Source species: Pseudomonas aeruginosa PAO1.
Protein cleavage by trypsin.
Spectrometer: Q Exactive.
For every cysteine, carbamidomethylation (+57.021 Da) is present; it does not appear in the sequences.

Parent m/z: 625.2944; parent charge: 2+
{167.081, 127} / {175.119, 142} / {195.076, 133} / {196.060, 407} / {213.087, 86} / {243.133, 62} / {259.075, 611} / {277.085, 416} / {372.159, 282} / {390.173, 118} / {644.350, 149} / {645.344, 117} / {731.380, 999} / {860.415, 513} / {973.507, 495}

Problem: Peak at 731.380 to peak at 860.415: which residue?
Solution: With a residue mass of 129.043, glutamate (E) matches the gap of 129.035.

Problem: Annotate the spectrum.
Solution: 175.119: y1, 213.087: b2-CH4SO, 243.133: internal LE, 259.075: b2-H2O, 277.085: b2, 372.159: b3-H2O, 390.173: b3, 644.350: y6, 731.380: y7, 860.415: y8, 973.507: y9

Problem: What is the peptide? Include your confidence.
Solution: EM(ox)LESGAQNVR 0.99

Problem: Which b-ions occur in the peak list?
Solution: b2 and b3.

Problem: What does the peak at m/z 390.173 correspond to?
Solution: m/z 390.173 is labelled b3, which refers to the first 3 residues (EML), charge 1+.